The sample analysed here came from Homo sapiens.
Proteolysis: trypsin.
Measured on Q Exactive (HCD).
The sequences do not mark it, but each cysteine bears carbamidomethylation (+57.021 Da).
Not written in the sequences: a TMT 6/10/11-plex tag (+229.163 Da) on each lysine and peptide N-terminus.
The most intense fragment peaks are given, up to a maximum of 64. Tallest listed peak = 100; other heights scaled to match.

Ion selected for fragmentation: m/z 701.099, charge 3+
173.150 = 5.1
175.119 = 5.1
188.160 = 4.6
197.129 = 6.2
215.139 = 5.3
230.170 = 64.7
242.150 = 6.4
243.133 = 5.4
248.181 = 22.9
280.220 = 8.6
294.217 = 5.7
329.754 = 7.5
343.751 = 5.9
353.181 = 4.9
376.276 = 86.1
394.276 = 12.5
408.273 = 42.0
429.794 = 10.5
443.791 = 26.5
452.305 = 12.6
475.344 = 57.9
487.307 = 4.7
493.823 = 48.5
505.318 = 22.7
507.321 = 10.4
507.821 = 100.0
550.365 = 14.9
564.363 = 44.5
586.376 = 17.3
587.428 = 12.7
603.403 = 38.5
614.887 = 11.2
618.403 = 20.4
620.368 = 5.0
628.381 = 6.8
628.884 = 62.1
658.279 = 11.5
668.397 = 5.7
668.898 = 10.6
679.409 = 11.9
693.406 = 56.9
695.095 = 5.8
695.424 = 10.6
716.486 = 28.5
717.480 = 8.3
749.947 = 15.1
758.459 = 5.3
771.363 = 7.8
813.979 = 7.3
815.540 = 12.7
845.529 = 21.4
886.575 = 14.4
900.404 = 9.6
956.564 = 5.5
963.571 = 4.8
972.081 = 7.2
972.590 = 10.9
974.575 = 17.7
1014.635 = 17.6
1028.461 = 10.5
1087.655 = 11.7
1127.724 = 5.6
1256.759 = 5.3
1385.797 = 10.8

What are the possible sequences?
KVEAQLQ(+0.98)ELQVK - 99%

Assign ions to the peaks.
y1 (376.276) | y2 (475.344) | y3 (603.403) | y4 (716.486) | y5 (845.529) | y6 (974.575) | y7 (1087.655) | b1 (587.428) | b1 2+ (294.217) | b2 2+ (343.751) | b3 (815.540) | b3 2+ (408.273) | b4 (886.575) | b4 2+ (443.791) | b5 (1014.635) | b5 2+ (507.821) | b6 (1127.724) | b6 2+ (564.363) | b7 (1256.759) | b7 2+ (628.884) | b8 (1385.797) | b8 2+ (693.406) | b9 2+ (749.947) | b10 2+ (813.979) | y3-NH3 (586.376) | y6-H2O (956.564) | b7-NH3 2+ (620.368) | precursor-H2O 3+ (695.095) | precursor-NH3 3+ (695.424) | internal LQ(+0.98)-CO (215.139) | internal QL (242.150) | internal LQ(+0.98) (243.133) | tag ion (230.170)

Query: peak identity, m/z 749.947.
The peak at m/z 749.947 is the ion b9 2+, which here means the first 9 residues (KVEAQLQEL), charge 2+.

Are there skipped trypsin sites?
1; cleavage was missed after K1.

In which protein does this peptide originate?
Myosin-9 (MYH9, P35579), residues 1249 to 1260.

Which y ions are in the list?
y1, y2, y3, y4, y5, y6 and y7.